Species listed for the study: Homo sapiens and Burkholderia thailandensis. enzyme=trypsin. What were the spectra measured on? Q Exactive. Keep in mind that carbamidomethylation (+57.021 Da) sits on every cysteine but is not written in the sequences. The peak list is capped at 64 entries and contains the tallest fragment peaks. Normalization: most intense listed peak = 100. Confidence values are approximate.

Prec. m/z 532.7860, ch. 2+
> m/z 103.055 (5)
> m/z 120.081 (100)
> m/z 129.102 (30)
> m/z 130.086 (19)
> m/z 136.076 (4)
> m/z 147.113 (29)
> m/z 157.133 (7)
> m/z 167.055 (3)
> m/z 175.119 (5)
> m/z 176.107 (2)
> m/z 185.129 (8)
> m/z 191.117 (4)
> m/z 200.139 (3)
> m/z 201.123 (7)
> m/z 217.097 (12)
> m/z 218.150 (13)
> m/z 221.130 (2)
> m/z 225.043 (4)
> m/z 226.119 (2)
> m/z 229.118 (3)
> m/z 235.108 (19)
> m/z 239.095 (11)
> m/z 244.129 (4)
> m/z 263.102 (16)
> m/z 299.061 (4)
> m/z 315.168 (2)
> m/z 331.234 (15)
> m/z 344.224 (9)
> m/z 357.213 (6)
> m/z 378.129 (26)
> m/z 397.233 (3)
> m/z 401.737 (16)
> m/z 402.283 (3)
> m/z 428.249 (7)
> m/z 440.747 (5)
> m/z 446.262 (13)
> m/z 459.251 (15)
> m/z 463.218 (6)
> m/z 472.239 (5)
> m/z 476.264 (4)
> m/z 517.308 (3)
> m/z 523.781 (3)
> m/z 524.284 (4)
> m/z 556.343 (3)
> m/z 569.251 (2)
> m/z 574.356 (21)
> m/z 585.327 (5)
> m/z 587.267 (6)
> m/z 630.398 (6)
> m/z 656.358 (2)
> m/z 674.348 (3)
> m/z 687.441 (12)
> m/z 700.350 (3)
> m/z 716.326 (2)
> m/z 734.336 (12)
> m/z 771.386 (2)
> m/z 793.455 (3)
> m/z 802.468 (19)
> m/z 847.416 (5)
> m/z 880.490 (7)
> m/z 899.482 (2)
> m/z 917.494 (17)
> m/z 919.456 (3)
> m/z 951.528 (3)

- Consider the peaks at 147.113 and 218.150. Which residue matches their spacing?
  The gap equals 71.037 and corresponds to alanine (A), which has a residue mass of 71.037.

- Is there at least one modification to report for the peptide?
  No, nothing to report.

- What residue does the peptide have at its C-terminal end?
  K (lysine).

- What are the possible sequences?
  FDDIKDIAK
ID confidence: 99%
Alternatives: none in contention

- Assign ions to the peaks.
  y1+ (147.113); y2+ (218.150); y3+ (331.234); y4+ (446.262); y5+ (574.356); y6+ (687.441); y6++ (344.224); y7+ (802.468); y7++ (401.737); y8+ (917.494); y8++ (459.251); b2+ (263.102); b3+ (378.129); b6+ (734.336); b7+ (847.416); y1-H2O+ (129.102); y1-NH3+ (130.086); y2-H2O+ (200.139); y2-NH3+ (201.123); y4-H2O+ (428.249); y5-H2O+ (556.343); y8-H2O+ (899.482); b6-H2O+ (716.326); a2+ (235.108); precursor-H2O++ (523.781); int IA-CO (157.133); int IA (185.129); int DI (229.118); int KD (244.129); int DIK (357.213); int DDIK (472.239); imm F (120.081); precursor-H2O++ isotope (524.284)

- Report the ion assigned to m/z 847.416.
  That peak, m/z 847.416, is b7+: the first 7 residues (FDDIKDI), charge 1+.

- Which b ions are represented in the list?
  b2, b3, b6 and b7.